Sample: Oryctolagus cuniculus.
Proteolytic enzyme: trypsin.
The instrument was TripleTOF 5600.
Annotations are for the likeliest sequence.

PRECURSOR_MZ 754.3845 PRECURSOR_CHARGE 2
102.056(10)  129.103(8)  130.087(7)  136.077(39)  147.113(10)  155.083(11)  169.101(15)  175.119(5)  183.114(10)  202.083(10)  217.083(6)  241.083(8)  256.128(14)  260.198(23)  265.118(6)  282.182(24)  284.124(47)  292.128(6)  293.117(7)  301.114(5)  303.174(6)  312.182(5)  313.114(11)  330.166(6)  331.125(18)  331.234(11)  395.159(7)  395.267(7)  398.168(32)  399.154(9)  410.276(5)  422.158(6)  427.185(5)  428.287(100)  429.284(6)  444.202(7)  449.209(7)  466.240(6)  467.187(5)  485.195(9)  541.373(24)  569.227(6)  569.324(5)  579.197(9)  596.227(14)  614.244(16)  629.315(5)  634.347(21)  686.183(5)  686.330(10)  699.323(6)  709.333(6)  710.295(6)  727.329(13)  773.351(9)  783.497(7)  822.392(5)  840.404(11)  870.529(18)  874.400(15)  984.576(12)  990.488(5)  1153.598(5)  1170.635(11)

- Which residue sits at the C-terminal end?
  The residue is lysine (K).

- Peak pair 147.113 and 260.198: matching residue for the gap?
  The step is 113.085; leucine or isoleucine (L/I) has residue mass 113.084 and matches it.

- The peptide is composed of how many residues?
  A total of 14 residues.

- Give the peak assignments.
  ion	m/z
y(1)	147.113
y(2)	260.198
y(3)	331.234
y(4)	428.287
y(5)	541.373
y(7)	783.497
y(8)	870.529
y(9)	984.576
y(11)	1170.635
y(12)²⁺	634.347
b(2)	241.083
b(4)	395.159
y(1)-H2O	129.103
y(1)-NH3	130.087
y(4)-H2O	410.276
y(11)-NH3	1153.598
LPA internal	282.182
EPG internal	284.124
GEN internal	301.114
ENS-H2O internal	313.114
SEI internal	330.166
ENS internal	331.125
ILPA internal	395.267
PGEN internal	398.168
PGENSE internal	614.244
imm. E	102.056

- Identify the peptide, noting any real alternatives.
  1) (-17.03)-QEPGENSEILPALK, probability 99%